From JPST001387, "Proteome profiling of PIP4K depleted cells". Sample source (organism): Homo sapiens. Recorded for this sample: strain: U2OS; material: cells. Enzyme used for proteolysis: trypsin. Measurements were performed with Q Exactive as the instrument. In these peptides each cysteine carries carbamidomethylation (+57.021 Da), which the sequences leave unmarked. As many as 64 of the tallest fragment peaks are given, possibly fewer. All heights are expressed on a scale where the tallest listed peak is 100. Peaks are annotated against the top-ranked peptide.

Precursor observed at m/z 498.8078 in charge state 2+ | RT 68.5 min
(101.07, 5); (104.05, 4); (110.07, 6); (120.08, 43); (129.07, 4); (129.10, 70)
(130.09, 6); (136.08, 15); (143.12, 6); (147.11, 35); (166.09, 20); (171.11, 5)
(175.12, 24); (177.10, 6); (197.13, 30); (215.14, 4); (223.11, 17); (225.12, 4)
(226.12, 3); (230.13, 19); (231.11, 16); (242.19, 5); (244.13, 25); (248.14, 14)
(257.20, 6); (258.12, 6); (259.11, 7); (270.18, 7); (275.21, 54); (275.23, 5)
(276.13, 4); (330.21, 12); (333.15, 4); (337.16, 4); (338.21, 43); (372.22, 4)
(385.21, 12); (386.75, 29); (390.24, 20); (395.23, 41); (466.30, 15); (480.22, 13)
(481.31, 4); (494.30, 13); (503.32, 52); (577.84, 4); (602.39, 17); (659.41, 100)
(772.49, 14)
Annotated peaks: y1 at 147.11, y2 at 275.21, y3 at 390.24, y4 at 503.32, y5 at 602.39, y6 at 659.41, y6++ at 330.21, y7 at 772.49, y7++ at 386.75, b2 at 225.12, b3 at 338.21, b4 at 395.23, b5 at 494.30, y1-H2O at 129.10, y1-NH3 at 130.09, y2-H2O at 257.20, y3-H2O at 372.22, a2 at 197.13, a5 at 466.30, LG-CO internal at 143.12, LG internal at 171.11, DK internal at 244.13, LGV internal at 270.18, GVID internal at 385.21, Q immonium at 101.07
Proposed sequence: [Gln->pyro-Glu]-QILGVIDKK (confidence 99%)
PTMs: cyclisation to pyroglutamate on the N-terminus
Calculated mass: 995.6015 Da
Precursor mass error: -0.5 ppm
Source protein: Caprin-1 (CAPRIN1, Q14444)